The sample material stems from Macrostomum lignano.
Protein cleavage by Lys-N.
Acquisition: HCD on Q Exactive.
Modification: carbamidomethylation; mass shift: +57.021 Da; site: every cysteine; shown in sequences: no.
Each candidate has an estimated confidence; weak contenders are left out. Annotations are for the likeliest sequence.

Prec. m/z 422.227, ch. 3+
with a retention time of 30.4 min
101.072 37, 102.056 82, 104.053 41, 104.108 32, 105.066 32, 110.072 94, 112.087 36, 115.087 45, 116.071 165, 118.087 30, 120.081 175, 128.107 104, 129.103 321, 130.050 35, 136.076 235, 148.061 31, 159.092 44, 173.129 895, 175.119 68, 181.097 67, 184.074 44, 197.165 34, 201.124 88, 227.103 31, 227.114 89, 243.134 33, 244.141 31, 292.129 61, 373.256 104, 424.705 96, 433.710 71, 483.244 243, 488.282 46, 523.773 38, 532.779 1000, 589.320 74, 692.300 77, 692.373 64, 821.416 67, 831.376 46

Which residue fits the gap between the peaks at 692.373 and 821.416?
For a gap of 129.043, the match is glutamate (E), with residue mass 129.043.

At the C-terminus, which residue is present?
Residue: valine (V).

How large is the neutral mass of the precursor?
It comes to 1263.659 Da, via (m/z − 1.00728) × 3.

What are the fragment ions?
imm(E)	102.056
imm(R-NH3)	112.087
y1	118.087
imm(F)	120.081
a2	173.129
b2	201.124
SR internal	244.141
y3	373.256
y4	488.282
y9-H2O++	523.773
y9++	532.779
y10++	589.320
y6	692.373
y7	821.416

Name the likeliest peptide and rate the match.
SISREGFDRVV, 99%